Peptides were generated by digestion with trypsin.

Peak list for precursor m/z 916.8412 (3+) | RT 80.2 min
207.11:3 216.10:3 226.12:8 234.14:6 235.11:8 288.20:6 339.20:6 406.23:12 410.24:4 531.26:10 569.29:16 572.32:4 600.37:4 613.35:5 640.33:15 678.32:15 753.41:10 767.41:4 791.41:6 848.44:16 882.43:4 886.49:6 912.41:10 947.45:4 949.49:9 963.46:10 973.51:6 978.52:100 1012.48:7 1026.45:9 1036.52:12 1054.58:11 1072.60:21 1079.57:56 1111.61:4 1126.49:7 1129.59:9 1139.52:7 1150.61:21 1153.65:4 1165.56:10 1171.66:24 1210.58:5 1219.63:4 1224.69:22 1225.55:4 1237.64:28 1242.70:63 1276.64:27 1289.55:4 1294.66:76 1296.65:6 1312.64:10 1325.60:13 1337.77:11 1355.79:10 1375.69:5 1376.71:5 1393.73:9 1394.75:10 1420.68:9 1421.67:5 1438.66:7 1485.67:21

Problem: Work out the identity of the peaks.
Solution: y2+ = 234.14; y4+ = 406.23; y5+ = 569.29; y6+ = 640.33; y7+ = 753.41; y9+ = 978.52; y10+ = 1079.57; y11+ = 1150.61; y12+ = 1237.64; y13+ = 1294.66; y14+ = 1393.73; b6+ = 600.37; b9+ = 886.49; b11+ = 1072.60; b12+ = 1171.66; b13+ = 1242.70; b14+ = 1355.79; y12-H2O+ = 1219.63; y13-H2O+ = 1276.64; y14-NH3+ = 1376.71; b11-H2O+ = 1054.58; b12-H2O+ = 1153.65; b13-H2O+ = 1224.69; b14-H2O+ = 1337.77; int AY-CO = 207.11; int NT = 216.10; int PQ = 226.12; int AY = 235.11; int PQL = 339.20; int PQLA = 410.24

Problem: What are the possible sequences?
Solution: TKGSIINTASVVALVGSATPQLAYTASK, probability 99%

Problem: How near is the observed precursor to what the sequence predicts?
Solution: That is an error of -1.9 ppm, since the calculated m/z is 916.8429.

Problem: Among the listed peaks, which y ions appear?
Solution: y2, y4, y5, y6, y7, y9, y10, y11, y12, y13 and y14.

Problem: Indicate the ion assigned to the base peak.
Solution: The annotation at m/z 978.52 is y9+, which stands for the last 9 residues (PQLAYTASK), charge 1+.